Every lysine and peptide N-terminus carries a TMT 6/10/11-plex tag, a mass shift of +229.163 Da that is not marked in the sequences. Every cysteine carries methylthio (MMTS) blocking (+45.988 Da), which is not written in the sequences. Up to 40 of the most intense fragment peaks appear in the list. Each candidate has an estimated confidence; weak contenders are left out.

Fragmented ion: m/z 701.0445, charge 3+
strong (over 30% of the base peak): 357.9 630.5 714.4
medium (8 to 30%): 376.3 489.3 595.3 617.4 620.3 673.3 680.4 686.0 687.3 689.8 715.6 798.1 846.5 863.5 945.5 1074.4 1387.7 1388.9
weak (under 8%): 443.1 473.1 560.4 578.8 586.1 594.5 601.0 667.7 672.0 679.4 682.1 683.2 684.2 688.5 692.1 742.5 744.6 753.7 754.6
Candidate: QICPEVENAQPGALK
Probability: 99%
Elemental formula: C85[13C]8H155N21[15N]2O27S2; Theoretical neutral mass: 2100.1113 Da; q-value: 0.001; Precursor neutral mass: 2100.112 Da
Peaks accounted for: y1+ at 376.3, y2+ at 489.3, y3+ at 560.4, y4+ at 617.4, y5+ at 714.4, y5++ at 357.9, y9++ at 578.8, b3+ at 620.3, b5+ at 846.5, b6+ at 945.5, b7+ at 1074.4, b9++ at 630.5, b10+ at 1387.7, b13-H2O++ at 798.1, b14++ or y14-H2O++ at 863.5, y5+ 13C at 715.6

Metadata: Organism of origin: Homo sapiens. The digest was prepared with trypsin. For these measurements the instrument was Orbitrap Fusion Lumos and fragmentation was done by CID. Fragment tolerance: 0.5 m/z.